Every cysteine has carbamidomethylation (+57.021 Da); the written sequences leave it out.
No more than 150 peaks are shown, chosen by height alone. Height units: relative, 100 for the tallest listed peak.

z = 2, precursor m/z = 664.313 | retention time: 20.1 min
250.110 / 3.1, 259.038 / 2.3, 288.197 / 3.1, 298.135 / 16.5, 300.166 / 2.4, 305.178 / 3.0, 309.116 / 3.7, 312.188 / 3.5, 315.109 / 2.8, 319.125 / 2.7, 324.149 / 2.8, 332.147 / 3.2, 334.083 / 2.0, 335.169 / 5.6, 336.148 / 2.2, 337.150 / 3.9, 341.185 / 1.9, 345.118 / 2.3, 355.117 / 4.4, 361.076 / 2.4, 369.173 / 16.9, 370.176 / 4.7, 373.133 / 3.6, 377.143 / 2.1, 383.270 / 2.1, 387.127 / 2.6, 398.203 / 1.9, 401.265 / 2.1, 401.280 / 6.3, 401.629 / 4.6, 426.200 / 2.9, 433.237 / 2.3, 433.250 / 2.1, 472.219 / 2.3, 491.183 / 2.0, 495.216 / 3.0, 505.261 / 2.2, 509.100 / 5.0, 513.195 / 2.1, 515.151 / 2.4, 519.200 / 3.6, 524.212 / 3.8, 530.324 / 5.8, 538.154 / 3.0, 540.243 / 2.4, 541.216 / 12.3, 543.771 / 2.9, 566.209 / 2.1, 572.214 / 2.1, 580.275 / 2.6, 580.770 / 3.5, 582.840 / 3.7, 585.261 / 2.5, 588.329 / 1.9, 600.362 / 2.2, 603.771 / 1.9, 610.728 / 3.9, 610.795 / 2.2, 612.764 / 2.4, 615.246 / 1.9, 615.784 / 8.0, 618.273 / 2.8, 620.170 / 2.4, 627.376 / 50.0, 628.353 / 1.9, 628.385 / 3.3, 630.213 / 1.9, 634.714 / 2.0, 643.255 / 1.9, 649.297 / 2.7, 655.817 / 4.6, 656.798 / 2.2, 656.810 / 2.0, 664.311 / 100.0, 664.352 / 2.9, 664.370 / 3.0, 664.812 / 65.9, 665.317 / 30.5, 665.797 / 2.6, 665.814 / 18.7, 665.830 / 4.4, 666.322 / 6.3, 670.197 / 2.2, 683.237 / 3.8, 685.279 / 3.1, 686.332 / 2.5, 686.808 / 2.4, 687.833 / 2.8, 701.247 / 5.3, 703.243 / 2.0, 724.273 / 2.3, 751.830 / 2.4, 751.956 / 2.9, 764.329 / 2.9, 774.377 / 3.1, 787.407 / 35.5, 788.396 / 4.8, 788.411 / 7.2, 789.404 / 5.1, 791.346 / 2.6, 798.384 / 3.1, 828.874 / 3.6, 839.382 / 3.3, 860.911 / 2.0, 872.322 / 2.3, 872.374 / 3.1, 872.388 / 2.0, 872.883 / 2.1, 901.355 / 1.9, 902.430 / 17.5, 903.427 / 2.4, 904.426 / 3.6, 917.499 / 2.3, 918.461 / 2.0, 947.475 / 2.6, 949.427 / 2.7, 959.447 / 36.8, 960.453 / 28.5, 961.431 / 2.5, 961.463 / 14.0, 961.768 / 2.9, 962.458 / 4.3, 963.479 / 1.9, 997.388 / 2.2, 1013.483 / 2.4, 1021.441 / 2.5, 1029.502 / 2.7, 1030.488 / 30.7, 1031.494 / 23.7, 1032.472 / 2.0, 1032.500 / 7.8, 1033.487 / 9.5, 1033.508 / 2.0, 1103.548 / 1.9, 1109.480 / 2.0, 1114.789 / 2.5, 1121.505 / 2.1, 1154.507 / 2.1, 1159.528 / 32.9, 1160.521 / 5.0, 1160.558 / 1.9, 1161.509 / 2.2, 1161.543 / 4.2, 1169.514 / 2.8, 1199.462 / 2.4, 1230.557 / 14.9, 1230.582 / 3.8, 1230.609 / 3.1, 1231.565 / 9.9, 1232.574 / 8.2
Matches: {"PAEAGDCPEILR": "very strong"}
Chemical formula: C55H90N16O20S
Calculated monoisotopic mass: 1326.6238 Da
Explained intensity: 64%
Backbone bonds with an ion: 10 of 11
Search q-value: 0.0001
Observed mass: 1326.611 Da
Identified fragments: y2 +LR = 288.197, y3 +I = 401.280, y4 +E = 530.324, y5 +P = 627.376, y6 +C = 787.407, y7 +D = 902.430, y8 +G = 959.447, y9 +A = 1030.488, y10 +E = 1159.528, y10(2+) = 580.275, y11 +A = 1230.582, y11(2+) = 615.784, b3 +PAE = 298.135, b4 +A = 369.173, b5 +G = 426.200, b6 +D = 541.216, b7 +C = 701.247, y3-H2O = 383.270, b7-H2O = 683.237, prec(2+) = 664.311, int. EAGD = 373.133, int. CPE = 387.127, b4 M+1 = 370.176, y5 M+1 = 628.385, prec(2+) M+1 = 664.812, prec(2+) M+2 = 665.317, prec(2+) M+3 = 665.814, y6 M+1 = 788.411, y7 M+1 = 903.427, y8 M+1 = 960.453, y8 M+2 = 961.463, y8 M+3 = 962.458, y9 M+1 = 1031.494, y9 M+2 = 1032.500, y9 M+3 = 1033.508

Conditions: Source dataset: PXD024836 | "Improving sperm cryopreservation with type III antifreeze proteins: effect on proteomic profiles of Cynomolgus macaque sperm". The protein sample was treated with trypsin for digestion. Instrument of acquisition: timsTOF Pro.